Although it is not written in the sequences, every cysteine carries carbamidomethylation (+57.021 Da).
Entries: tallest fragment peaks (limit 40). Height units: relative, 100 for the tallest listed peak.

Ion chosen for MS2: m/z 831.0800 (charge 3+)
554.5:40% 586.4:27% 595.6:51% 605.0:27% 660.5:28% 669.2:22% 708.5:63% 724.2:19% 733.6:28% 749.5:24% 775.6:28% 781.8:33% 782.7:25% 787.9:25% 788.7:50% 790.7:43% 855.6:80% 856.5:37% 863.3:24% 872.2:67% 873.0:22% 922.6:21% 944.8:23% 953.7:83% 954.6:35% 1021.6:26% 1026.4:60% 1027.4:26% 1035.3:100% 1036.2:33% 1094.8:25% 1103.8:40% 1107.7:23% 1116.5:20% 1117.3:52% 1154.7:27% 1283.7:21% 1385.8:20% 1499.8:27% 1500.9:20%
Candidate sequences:
  ERPVIIFHDTEQNYYYYIK [0.99]
Mods: none
Bonds covered: 13 of 18
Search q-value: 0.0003
Organism: Mesomycoplasma hyopneumoniae
Measured neutral mass: 2490.218 Da
Stretches of unproven order: E1-R2, P3-I6, I18-K19
Peaks accounted for: b16^2 at 1035.3; b15^2 at 953.7; b7 at 855.6; b14^2 at 872.2; b6 at 708.5; y7 or b16-H2O^2 at 1026.4; y13^3 or b5 at 595.6; b13^2 at 790.7; y17^2 at 1103.8; b9^2 at 554.5; b7+i at 856.5; b12^2 at 733.6; b11-H2O^2 at 660.5; y11 at 1499.8; b10^2 at 605.0; y8 at 1154.7; y4 at 586.4; y17-H2O^2 at 1094.8; y5 at 749.5; b14-H2O^2 at 863.3; b15-H2O^2 at 944.8; b9 or b17-H2O^2 at 1107.7; b11^2 at 669.2; y9 at 1283.7; b17^2 at 1116.5; y11+i at 1500.9

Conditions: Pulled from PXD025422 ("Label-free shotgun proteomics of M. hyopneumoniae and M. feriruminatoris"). The study's record names Mesomycoplasma hyopneumoniae 232 and Mycoplasma feriruminatoris. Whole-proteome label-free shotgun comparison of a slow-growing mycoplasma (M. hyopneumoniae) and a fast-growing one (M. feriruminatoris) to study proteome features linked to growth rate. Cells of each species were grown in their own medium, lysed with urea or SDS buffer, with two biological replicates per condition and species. Peptides were produced with trypsin as the protease. Instrument and fragmentation method: LTQ Orbitrap Velos, CID. The fragment scans are low resolution (about ±0.5 m/z).